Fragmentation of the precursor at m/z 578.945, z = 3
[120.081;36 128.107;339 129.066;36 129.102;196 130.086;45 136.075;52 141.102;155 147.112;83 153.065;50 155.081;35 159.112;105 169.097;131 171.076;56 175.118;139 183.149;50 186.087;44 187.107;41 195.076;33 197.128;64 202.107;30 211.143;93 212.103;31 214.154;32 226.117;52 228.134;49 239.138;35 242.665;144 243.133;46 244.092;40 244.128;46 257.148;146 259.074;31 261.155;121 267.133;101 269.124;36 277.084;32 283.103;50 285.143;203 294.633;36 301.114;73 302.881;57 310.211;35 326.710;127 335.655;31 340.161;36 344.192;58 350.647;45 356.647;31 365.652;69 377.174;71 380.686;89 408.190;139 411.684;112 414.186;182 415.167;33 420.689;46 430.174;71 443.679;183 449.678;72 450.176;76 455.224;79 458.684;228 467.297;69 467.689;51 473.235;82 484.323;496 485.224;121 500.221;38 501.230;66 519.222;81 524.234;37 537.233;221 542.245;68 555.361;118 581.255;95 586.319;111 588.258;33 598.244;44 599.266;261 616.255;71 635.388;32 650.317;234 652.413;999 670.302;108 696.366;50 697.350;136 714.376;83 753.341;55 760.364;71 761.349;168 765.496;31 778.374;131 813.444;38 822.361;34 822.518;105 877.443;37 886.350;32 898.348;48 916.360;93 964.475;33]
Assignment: [Acetyl]-LEEAGGATSVQIEM[Oxidation]NK
Match probability: 85%
Elemental formula: C71H119N19O29S
Monoisotopic mass: 1733.8142 Da
Bond coverage: 14 of 15
Precursor neutral mass: 1733.813 Da
Residues whose order the peaks leave open: L1-E2
Fragment matches: {"a1": 128.107, "b6": 599.266, "y5": 650.317, "y4": 537.233, "b2": 285.143, "y1-H2O": 129.102, "b3": 414.186, "y6-NH3": 761.349, "a2": 257.148, "y3": 408.190, "y6": 778.374, "y2": 261.155, "b4": 485.224, "y5-CH4SO": 586.319, "b7": 670.302, "b2-H2O": 267.133, "b6-H2O": 581.255, "y6-H2O 2+": 380.686, "y6-CH4SO": 714.376, "y1": 147.112, "y4-CH4SO": 473.235, "y4-H2O": 519.222, "y6-H2O": 760.364, "b5": 542.245, "y3-CH4SO": 344.192, "b8-H2O": 753.341, "y2-NH3": 244.128, "y1-NH3": 130.086, "internal-AGG": 186.087, "y7-CH4SO": 813.444, "y7": 877.443, "b5-H2O": 524.234, "y4 2+": 269.124, "y8": 964.475}

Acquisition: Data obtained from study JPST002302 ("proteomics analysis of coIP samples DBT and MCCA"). organism=Mus musculus. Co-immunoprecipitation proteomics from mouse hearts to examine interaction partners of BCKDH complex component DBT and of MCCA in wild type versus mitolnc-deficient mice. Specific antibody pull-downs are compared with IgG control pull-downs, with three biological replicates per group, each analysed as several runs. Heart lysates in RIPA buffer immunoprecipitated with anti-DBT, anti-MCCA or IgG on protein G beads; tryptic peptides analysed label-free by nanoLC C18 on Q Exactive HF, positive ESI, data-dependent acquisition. Experimental condition: treatment: anti-MCCA antibody pull-down. The enzyme used for digestion was trypsin. Note that fragmentation was by HCD.